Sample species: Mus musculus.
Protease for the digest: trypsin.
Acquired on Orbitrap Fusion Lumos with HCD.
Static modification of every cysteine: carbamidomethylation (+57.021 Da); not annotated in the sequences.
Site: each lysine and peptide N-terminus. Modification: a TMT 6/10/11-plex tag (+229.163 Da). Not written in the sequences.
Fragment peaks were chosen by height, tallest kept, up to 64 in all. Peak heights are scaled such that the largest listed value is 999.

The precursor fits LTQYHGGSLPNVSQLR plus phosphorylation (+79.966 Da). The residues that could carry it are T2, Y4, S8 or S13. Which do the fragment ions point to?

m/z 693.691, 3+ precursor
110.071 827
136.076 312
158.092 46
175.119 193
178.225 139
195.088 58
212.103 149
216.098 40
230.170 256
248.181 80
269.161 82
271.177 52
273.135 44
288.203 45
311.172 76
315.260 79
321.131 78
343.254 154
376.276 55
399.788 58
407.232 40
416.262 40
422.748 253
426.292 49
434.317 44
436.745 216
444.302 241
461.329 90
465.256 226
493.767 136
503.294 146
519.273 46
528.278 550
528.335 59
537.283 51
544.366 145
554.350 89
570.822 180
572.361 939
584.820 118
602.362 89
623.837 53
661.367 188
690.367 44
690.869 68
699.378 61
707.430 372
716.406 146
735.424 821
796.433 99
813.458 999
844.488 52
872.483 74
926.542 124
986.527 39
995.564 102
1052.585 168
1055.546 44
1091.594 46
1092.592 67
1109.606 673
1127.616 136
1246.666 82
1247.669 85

Checked against b5(2+) at 436.745, b6(2+) at 465.256 and b4 at 735.424: S8 fits, no fit for Y4. It is S8, and not S13, that fits y4 at 503.294, y6 at 716.406 and y7 at 813.458. The fragment evidence, b2 at 444.302, b3 at 572.361 and b4 at 735.424, agrees with S8 but not with T2. The modification is located at S8, i.e. LTQYHGGS(+79.97)LPNVSQLR.

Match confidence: 99%
Fragment ions: immonium H 110.071, immonium Y 136.076, y1-17 158.092, y1 175.119, int. HG 195.088, int. PN 212.103, int. SQ 216.098, whole tag 230.170, y2-17 271.177, y2 288.203, int. PNV 311.172, a1 315.260, b1 343.254, y7(2+) 407.232, y3 416.262, b2-18 426.292, b5(2+) 436.745, b2 444.302, b6(2+) 465.256, b7(2+) 493.767, y4 503.294, b8-98(2+) 528.278, a3 544.366, b3-18 554.350, b3 572.361, b9-98(2+) 584.820, y5 602.362, y12-98(2+) 623.837, b11-98(2+) 690.367, b11-98(2+) iso1 690.869, y6-17 699.378, a4 707.430, y6 716.406, b4 735.424, y7-17 796.433, y7 813.458, a5 844.488, b5 872.483, y8 926.542, b7 986.527, y9-98 995.564, y10-98 1052.585, b8-98 1055.546, y11-98 1109.606, y12-98 1246.666, y12-98 iso1 1247.669